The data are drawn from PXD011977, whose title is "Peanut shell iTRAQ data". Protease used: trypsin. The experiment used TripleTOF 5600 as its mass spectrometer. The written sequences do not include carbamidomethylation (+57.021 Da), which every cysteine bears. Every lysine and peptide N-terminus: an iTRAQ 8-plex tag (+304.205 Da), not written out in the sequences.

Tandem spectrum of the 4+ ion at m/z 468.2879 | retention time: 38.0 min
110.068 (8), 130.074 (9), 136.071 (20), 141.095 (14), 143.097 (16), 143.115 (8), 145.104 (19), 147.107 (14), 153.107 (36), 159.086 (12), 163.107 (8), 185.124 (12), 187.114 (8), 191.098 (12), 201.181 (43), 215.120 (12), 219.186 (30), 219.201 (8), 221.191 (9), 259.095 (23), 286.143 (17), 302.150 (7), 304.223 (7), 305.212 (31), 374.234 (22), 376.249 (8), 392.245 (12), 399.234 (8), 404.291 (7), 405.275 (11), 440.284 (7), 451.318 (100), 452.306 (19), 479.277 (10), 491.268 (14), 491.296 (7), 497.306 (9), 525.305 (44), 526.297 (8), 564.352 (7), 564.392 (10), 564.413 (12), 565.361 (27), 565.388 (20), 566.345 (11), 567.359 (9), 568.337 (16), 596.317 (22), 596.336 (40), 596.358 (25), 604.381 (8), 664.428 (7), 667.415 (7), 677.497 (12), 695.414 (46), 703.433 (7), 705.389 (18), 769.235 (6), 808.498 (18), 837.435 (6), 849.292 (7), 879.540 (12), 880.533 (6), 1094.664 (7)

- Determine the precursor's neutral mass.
  First m/z − 1.00728, then × 4: 1869.122 Da.

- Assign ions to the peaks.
  451.318 is y1, 565.361 is y2, 664.428 is y3, 525.305 is b2, 596.336 is b3, 695.414 is b4, 808.498 is b5, 879.540 is b6, 440.284 is a1, 497.306 is a2, 568.337 is a3, 667.415 is a4, 286.143 is AVD internal

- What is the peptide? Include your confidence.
  YGAVLAVDLVNK
How sure: almost certain
Other contenders: none close

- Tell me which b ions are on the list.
  b2, b3, b4, b5 and b6.

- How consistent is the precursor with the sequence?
  Theory gives m/z 468.2869; the error is then +2.1 ppm.

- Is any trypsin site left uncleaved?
  No, none.

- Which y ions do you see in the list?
  y1, y2 and y3.